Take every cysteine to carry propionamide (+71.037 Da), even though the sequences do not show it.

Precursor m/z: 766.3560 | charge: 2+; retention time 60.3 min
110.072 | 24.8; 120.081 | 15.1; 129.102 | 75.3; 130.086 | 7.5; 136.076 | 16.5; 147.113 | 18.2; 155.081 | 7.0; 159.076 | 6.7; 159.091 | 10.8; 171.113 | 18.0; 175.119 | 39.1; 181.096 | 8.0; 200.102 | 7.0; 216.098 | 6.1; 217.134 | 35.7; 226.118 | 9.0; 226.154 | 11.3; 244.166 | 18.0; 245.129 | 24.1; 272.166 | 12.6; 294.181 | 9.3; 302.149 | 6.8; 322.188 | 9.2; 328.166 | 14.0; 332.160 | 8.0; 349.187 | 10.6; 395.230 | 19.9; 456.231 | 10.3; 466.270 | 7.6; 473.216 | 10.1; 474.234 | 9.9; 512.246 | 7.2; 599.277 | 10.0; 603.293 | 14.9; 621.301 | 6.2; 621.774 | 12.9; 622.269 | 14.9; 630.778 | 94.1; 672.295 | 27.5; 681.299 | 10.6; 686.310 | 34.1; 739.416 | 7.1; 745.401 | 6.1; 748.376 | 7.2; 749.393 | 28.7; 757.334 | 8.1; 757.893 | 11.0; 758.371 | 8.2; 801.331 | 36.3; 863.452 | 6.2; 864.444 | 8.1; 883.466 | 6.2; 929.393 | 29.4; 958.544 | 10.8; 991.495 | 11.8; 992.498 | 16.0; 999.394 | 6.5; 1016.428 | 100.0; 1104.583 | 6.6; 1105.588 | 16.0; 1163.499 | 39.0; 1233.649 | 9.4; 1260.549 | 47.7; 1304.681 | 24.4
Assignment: LGTPFSQDSSYSSR, probability 99%
Mods: none
Formula: C65H98N18O25
Monoisotopic mass: 1530.6951 Da
Backbone bonds with an ion: 11 of 13
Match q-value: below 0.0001
Species: Homo sapiens
Measured neutral mass: 1530.697 Da
Order not fixed by the main ion series: L1-G2
What each peak is:
120.081: Imm-F
136.076: Imm-Y
159.076: int. GT
171.113: b2
175.119: y1
216.098: int. SQ
217.134: int. PF-CO
244.166: a3
245.129: int. PF
332.160: y3-NH3
349.187: y3
512.246: y4
599.277: y5
621.774: y11-H2O++
622.269: y11-NH3++
630.778: y11++
672.295: y12-H2O++
681.299: y12++
686.310: y6
801.331: y7
929.393: y8
999.394: y9-NH3
1016.428: y9
1163.499: y10
1260.549: y11

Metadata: Species sampled: Homo sapiens. Protein digestion was performed with trypsin. MS2 spectra: HCD, acquired on Q Exactive HF.